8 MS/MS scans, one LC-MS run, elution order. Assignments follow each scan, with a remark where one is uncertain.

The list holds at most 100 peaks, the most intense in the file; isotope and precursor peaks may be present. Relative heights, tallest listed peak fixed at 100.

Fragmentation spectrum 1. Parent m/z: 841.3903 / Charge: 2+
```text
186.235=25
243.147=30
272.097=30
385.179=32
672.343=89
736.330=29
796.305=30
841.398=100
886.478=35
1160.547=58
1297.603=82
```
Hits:
  [Carbamyl]-NNIHC[Carbamidomethyl]NTIAPNAGSR - 40%
Ions assigned: 841.40 = precursor^2+, 672.34 = y7, 1297.60 = y12, 1160.55 = y11, 886.48 = y9, 385.18 = b3, 272.10 = b2, 796.31 = b6

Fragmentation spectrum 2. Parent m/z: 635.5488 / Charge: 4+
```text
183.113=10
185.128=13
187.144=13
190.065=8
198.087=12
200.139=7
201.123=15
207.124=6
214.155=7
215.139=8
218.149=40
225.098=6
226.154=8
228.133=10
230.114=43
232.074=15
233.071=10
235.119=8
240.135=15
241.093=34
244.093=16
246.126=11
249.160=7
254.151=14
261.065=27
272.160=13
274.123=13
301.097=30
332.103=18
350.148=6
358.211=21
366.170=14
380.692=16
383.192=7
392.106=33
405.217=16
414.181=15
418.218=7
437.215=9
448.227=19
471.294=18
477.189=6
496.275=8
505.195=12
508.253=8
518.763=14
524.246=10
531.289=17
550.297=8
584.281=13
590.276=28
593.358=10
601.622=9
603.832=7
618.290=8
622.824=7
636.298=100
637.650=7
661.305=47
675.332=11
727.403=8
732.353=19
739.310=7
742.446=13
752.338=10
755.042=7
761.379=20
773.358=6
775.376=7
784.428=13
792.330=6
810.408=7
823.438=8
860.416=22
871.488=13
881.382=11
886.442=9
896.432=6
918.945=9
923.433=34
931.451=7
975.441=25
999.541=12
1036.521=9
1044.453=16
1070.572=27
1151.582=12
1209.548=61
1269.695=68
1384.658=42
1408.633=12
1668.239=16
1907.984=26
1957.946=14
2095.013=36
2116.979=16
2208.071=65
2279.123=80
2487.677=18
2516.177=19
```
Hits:
  [Carbamyl]-GC[Carbamidomethyl]ALADHLLHAQPHDGAAAGDAEAK - 80%
Ions assigned: 2279.12 = y23, 2208.07 = y22, 1209.55 = y13, 661.31 = y7, 218.15 = y2, 2095.01 = y21, 590.28 = y6, 261.07 = b2, 975.44 = y11, 860.42 = y10, 732.35 = y8, 332.10 = b3, 244.09 = int(DGA), 201.12 = y2-NH3, 1408.63 = y15, 881.38 = b8, 675.33 = y20^3+, 233.07 = a2, 437.22 = int(LADH), 886.44 = y18^2+, 200.14 = y2-H2O, 350.15 = int(PHD), 773.36 = y16^2+

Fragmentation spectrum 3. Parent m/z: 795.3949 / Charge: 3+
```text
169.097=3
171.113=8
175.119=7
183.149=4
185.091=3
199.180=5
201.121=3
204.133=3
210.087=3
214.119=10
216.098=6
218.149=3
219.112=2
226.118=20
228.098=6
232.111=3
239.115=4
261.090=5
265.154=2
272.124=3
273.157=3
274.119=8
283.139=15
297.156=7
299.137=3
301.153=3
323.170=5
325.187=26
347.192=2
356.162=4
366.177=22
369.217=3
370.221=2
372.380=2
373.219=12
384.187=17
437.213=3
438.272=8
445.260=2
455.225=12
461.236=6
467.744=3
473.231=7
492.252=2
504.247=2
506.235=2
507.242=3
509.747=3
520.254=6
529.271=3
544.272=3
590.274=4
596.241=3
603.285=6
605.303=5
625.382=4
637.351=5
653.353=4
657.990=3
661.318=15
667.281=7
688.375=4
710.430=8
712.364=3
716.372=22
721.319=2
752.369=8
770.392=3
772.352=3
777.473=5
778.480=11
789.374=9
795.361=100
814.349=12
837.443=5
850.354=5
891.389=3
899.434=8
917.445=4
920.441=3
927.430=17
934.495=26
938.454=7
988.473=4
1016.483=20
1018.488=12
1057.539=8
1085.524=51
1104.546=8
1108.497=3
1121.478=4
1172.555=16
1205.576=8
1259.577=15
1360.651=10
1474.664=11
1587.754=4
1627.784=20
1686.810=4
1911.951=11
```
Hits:
  [Carbamyl]-LGSTAPQVLNTSSPAQQAENEAK - 85%
Ions assigned: 1085.52 = y10, 325.19 = int(PQV), 384.19 = b4-H2O, 1172.56 = y11, 283.14 = b3-H2O, 1259.58 = y12, 661.32 = y6, 455.23 = b5-H2O, 1911.95 = y18, 1474.66 = y14, 214.12 = b2, 1360.65 = y13, 789.37 = y7, 438.27 = int(PQVL), 899.43 = y8-H2O, 297.16 = int(APQ), 473.23 = b5, 461.24 = y4, 1587.75 = y15, 917.45 = y8, 590.27 = y5, 1686.81 = y16, 988.47 = y9, 273.16 = a3, 772.35 = y7-NH3, 218.15 = y2, 301.15 = b3, 272.12 = int(SSP), 201.12 = y2-NH3, 347.19 = y3

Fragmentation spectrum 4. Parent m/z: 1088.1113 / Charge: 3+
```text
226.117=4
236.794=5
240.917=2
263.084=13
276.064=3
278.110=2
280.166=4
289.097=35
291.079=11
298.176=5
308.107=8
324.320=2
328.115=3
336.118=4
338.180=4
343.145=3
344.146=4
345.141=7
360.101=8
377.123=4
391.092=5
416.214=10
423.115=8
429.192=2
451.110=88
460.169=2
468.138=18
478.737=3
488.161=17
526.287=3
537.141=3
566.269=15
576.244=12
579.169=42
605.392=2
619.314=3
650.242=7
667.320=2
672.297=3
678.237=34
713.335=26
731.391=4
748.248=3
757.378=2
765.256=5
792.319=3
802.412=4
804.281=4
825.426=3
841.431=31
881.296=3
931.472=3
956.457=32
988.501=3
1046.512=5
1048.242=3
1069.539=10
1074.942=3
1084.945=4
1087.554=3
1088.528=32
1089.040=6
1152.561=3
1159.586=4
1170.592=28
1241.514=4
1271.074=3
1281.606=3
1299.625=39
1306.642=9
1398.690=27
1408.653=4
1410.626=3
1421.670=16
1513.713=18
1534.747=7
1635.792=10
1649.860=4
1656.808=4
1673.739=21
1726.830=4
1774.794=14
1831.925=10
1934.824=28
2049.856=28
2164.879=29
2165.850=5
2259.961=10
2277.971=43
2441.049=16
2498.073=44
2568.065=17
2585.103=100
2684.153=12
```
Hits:
  C[Pyro-carbamidomethyl]FC[Carbamidomethyl]QVSGYLDDC[Carbamidomethyl]TC[Carbamidomethyl]DVETIDKFNNYR - 75%
Ions assigned: 2585.10 = y21, 451.11 = b3, 2498.07 = y20, 2277.97 = y18, 579.17 = b4, 1299.63 = y10, 289.10 = int(C[Carbamidomethyl]Q), 678.24 = b5, 956.46 = y7, 841.43 = y6, 2164.88 = y17, 1934.82 = y15, 2049.86 = y16, 1170.59 = y9, 1398.69 = y11, 713.34 = y5, 1673.74 = y13, 1513.71 = y12, 2568.07 = y21-NH3, 2441.05 = y19, 566.27 = y4, 1774.79 = y14, 263.08 = a2, 2684.15 = y22, 291.08 = b2, 1069.54 = y8, 2259.96 = y18-H2O, 308.11 = int(FC[Carbamidomethyl]), 423.12 = a3, 650.24 = a5, 391.09 = int(DDC[Carbamidomethyl]), 765.26 = b6, 338.18 = y2, 344.15 = int(LDD), 804.28 = b7-H2O, 1281.61 = y10-H2O, 537.14 = int(DC[Carbamidomethyl]TC[Carbamidomethyl]), 1152.56 = y9-H2O, 748.25 = b6-NH3, 478.74 = y7^2+, 276.06 = int(DC[Carbamidomethyl]), 757.38 = y12^2+

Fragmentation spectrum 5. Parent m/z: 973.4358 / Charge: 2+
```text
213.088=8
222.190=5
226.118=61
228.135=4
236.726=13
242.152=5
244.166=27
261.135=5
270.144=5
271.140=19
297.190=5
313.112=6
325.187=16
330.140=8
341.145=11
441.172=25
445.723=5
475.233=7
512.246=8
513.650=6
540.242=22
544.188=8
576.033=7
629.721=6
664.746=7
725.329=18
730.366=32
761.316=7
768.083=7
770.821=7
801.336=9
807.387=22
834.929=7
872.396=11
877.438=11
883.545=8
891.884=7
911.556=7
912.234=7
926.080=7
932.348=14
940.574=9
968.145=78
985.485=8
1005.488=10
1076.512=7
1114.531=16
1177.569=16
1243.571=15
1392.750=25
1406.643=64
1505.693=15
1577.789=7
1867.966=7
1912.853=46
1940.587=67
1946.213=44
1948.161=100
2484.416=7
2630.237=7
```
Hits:
  [Carbamyl]-GDPQVYEELFSYAC[Carbamidomethyl]PK - 85%
Ions assigned: 1406.64 = y11, 244.17 = y2, 441.17 = b4, 540.24 = b5, 725.33 = y6, 1114.53 = y9, 325.19 = int(PQV), 1243.57 = y10, 1505.69 = y12, 872.40 = y7, 341.15 = int(DPQ), 512.25 = a5, 985.49 = y8, 475.23 = y4, 313.11 = b3

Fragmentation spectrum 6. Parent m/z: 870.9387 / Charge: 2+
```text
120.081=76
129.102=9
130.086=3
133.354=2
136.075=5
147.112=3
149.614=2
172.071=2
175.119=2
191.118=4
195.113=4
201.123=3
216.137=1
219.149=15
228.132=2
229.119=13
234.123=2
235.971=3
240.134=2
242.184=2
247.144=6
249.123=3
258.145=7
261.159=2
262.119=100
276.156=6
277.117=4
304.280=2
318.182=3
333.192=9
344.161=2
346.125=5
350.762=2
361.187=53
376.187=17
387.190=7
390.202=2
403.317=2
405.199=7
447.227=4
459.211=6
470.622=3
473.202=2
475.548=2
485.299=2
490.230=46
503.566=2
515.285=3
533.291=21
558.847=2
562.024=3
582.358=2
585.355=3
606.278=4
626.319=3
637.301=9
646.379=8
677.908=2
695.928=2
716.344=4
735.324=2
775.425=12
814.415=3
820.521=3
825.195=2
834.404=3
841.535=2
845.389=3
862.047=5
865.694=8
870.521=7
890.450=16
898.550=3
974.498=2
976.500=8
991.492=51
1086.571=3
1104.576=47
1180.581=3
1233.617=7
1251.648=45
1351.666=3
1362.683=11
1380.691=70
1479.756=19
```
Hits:
  [Carbamyl]-AFVEFLTDEIKEEK - 85%
Ions assigned: 262.12 = b2, 120.08 = immonium F, 1380.69 = y11, 361.19 = b3, 991.49 = y8, 1104.58 = y9, 490.23 = b4, 1251.65 = y10, 533.29 = y4, 1479.76 = y12, 376.19 = int(FVE), 890.45 = y7, 219.15 = int(FV-CO), 229.12 = int(VE), 775.43 = y6, 1362.68 = y11-H2O, 129.10 = y1-H2O, 333.19 = a3, 637.30 = b5, 646.38 = y5, 405.20 = y3, 258.15 = y2-H2O, 387.19 = y3-H2O, 276.16 = y2, 247.14 = int(FV), 459.21 = int(LTDE), 346.13 = int(TDE), 277.12 = int(EF), 147.11 = y1, 1086.57 = y9-H2O, 515.29 = y4-H2O, 201.12 = int(VE-CO), 626.32 = y10^2+, 249.12 = int(EF-CO), 130.09 = y1-NH3, 234.12 = a2, 390.20 = int(EFL), 261.16 = int(FL)

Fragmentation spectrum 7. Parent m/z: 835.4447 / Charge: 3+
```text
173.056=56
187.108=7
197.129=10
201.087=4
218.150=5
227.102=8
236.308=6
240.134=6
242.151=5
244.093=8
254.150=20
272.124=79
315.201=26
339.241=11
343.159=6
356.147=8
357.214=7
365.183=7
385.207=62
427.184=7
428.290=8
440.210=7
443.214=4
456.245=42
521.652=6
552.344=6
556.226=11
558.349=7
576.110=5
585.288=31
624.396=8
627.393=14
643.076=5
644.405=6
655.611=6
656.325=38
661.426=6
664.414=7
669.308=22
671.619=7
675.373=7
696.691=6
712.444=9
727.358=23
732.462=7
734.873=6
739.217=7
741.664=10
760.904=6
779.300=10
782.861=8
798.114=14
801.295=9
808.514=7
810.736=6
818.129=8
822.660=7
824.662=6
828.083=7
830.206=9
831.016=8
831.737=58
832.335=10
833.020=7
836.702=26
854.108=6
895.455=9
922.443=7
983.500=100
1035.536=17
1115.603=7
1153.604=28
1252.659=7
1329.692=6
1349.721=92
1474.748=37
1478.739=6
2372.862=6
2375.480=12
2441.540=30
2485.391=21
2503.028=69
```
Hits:
  [Carbamyl]-EVLAEAASVLEPVGLPEEAELPAK - 90%
Ions assigned: 983.50 = y9, 1349.72 = y13, 272.12 = b2, 385.21 = b3, 173.06 = b1, 456.25 = b4, 656.33 = b6, 585.29 = b5, 1153.60 = y11, 315.20 = y3, 727.36 = b7, 669.31 = int(PEEAEL), 254.15 = int(PVG), 556.23 = int(PEEAE), 197.13 = int(PV), 895.46 = b9-H2O, 227.10 = int(EP), 356.15 = int(PEE), 428.29 = y4, 1252.66 = b12, 187.11 = int(SV), 427.18 = int(PEEA), 675.37 = y13^2+, 357.21 = a3, 343.16 = int(AEAA), 218.15 = y2, 443.21 = int(EAEL), 201.09 = int(AE)

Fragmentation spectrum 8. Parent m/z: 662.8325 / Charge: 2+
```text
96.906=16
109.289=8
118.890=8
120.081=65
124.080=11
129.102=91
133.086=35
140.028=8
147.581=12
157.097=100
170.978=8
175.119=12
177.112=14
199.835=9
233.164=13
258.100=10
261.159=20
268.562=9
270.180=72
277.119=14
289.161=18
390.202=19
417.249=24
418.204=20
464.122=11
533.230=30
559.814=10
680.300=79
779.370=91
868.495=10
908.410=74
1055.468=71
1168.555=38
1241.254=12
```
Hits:
  [Carbamyl]-ILFEVFDENR - 45%
  [Carbamyl]-LLFEVFDENR - 45%
The sequence fits with Ile and with Leu.
Ions assigned under the best match: 157.10 = b1, 779.37 = y6, 129.10 = a1, 680.30 = y5, 908.41 = y7, 270.18 = b2, 1055.47 = y8, 120.08 = immonium F, 1168.56 = y9, 533.23 = y4, 417.25 = b3, 418.20 = y3, 261.16 = int(LF), 390.20 = int(LFE), 289.16 = y2, 277.12 = int(FE), 233.16 = int(LF-CO), 175.12 = y1

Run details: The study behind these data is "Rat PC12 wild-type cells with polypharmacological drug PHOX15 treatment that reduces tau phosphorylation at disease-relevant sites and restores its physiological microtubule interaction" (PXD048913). The sample was prepared from Rattus norvegicus. NGF-differentiated PC12 cells were lysed in 8 M urea, reduced, alkylated and digested with trypsin/Lys-C; phosphopeptides were enriched with TiO2. Nano-LC on a PepMap C18 column, 180 min gradient, Q Exactive, label-free quantification. Digestion of the proteins employed trypsin. Spectrometer: Q Exactive.